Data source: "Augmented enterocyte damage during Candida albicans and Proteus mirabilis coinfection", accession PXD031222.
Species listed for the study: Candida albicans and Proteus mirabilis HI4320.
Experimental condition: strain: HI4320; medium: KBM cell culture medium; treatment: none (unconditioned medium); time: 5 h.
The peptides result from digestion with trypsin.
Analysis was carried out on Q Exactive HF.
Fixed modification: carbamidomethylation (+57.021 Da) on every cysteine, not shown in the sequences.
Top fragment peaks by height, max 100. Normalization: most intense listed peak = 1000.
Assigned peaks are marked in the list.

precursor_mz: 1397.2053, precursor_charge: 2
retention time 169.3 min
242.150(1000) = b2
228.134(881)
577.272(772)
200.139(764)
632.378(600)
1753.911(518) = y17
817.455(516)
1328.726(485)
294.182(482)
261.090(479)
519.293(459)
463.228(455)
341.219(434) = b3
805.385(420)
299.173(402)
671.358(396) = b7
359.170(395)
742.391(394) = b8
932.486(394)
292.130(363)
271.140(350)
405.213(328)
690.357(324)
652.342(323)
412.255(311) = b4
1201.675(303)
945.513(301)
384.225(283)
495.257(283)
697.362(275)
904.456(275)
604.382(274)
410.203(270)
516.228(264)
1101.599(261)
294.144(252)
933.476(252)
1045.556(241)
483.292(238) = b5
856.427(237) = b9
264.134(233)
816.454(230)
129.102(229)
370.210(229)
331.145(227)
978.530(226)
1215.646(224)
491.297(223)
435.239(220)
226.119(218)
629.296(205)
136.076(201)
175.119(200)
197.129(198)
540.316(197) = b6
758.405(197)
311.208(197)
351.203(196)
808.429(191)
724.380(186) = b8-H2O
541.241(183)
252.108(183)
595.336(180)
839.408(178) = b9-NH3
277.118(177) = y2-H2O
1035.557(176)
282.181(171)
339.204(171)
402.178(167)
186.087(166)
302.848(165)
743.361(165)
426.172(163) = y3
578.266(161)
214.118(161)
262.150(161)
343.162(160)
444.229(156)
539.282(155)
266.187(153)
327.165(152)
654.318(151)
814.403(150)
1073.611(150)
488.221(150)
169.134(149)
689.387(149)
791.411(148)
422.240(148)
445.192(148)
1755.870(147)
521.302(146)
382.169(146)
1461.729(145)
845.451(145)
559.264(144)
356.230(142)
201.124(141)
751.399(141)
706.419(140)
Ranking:
* LQVAAGMANPSPPVGPALGQQGVNIMEF (prob. 0.90)
Modifications: none | Monoisotopic mass: 2792.3990 Da | Error: -1.0 ppm | Explained intensity: 17% | Bonds covered: 10 of 27 | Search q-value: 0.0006 | Protein's organism: Proteus mirabilis | Precursor neutral mass: 2792.396 Da | Cleavage: one end was not made by the enzyme | Residues the ladder does not order: L1-Q2, P10-S11, P12-I25, M26-F28